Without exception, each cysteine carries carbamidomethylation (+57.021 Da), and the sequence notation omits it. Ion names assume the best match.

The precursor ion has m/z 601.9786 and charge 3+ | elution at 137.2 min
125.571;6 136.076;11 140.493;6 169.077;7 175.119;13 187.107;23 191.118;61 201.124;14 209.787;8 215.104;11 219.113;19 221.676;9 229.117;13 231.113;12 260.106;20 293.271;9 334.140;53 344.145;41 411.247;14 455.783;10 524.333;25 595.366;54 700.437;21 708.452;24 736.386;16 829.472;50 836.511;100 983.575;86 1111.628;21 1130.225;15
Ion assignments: 175.119 = y1 | 187.107 = internal DV-28 | 191.118 = a2 | 201.124 = internal VE-28 | 215.104 = internal DV | 219.113 = b2 | 229.117 = internal VE | 260.106 = internal MQ | 334.140 = b3 | 344.145 = internal DVE | 411.247 = y3 | 524.333 = y4 | 595.366 = y5 | 708.452 = y6 | 836.511 = y8 | 983.575 = y9 | 1111.628 = y10
Best hit: FADVEMQFGALALHVR
Match confidence: 99%
Molecular formula: C82H126N22O22S
Bonds covered: 10 of 15
Source protein: Teneurin-3 (TENM3, Q9P273)
Location: 2593-2608

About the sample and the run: Species: Homo sapiens. Sample conditions: strain: OVCAR3; material: exosomes from cell culture; health: epithelial ovarian cancer; method: Q Exactive LC-MS/MS. Proteolysis was carried out with trypsin. The experiment used HCD for fragmentation.